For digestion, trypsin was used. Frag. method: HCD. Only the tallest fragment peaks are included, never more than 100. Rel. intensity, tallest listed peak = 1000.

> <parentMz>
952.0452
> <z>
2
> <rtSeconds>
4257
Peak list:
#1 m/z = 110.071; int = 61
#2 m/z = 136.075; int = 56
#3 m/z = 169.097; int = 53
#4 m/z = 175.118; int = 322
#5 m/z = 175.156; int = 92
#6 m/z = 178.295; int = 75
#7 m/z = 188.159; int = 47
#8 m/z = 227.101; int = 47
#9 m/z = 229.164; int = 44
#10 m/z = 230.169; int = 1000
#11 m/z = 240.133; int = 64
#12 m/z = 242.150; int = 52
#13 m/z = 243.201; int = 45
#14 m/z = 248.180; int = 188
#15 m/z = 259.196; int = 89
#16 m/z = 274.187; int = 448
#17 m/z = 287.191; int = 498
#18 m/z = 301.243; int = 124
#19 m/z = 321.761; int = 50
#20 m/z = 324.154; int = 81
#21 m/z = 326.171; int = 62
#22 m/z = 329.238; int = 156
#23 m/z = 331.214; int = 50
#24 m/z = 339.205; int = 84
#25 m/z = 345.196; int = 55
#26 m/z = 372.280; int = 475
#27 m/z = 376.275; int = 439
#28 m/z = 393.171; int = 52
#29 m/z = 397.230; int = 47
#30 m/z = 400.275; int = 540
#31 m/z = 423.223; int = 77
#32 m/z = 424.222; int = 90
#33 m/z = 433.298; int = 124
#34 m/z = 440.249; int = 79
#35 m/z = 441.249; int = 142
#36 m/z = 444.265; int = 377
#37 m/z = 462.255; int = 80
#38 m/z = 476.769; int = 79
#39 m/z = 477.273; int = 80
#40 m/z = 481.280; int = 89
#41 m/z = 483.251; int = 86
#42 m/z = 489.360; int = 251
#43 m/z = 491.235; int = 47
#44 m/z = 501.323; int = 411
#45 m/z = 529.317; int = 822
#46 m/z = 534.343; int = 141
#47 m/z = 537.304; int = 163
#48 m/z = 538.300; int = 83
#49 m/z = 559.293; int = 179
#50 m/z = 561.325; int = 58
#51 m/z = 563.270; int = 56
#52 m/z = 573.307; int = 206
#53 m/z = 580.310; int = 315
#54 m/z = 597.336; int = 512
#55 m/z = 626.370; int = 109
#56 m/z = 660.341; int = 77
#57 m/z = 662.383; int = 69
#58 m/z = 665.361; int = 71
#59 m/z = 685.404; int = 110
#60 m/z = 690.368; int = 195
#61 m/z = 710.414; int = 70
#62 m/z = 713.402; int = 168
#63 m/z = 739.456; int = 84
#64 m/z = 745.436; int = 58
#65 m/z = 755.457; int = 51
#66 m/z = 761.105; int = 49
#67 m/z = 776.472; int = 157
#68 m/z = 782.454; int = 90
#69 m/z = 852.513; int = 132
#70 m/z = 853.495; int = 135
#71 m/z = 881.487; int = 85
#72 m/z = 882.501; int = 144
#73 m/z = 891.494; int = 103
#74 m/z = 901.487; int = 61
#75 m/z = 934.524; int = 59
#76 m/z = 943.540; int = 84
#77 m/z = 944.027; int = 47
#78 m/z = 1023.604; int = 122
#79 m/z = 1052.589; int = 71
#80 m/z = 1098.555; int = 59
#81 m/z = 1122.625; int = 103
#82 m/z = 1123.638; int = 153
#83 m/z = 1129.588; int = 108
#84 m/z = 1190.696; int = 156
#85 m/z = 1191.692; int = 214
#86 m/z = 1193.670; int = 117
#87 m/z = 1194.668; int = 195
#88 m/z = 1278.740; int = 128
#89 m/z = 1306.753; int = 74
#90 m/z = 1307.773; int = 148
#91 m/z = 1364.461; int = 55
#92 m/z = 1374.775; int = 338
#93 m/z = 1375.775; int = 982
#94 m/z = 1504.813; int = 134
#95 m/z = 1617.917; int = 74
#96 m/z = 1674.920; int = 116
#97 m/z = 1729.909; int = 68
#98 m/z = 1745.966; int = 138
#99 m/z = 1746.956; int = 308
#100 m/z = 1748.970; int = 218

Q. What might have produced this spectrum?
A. (tmt)-GLEPSPAAVAALPPEVR (prob. 99%)

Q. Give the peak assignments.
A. whole tag = 230.17 | b_3 = 529.32 | b_2 = 400.28 | y_5 = 597.34 | b_1 = 287.19 | a_2 = 372.28 | y_2 = 274.19 | a_3 = 501.32 | y_14 = 1374.78 | y_1 = 175.12 | y_5-NH3 = 580.31 | y_12 iso1 = 1191.69 | b_5 = 713.40 | y_12 = 1190.70 | a_7 = 853.50 | b_11 = 1193.67 | a_5 = 685.40 | b_4 = 626.37 | b_10 = 1122.63 | a_1 = 259.20 | y_4-NH3 = 483.25 | b_7 = 881.49 | prec-NH3++ = 943.54 | PAAV internal = 339.21 | PPE internal = 324.15 | PPEV internal = 423.22 | b_12 = 1306.75 | y_6 = 710.41 | PAA internal = 240.13 | PEV internal = 326.17 | b_8-H2O = 934.52 | AAV internal = 242.15

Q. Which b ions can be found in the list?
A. b1, b2, b3, b4, b5, b7, b10, b11 and b12.

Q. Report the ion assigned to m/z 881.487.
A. The peak at m/z 881.487 comes from b_7, that is, the first 7 residues (GLEPSPA), charge 1+.

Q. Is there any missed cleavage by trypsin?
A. None present.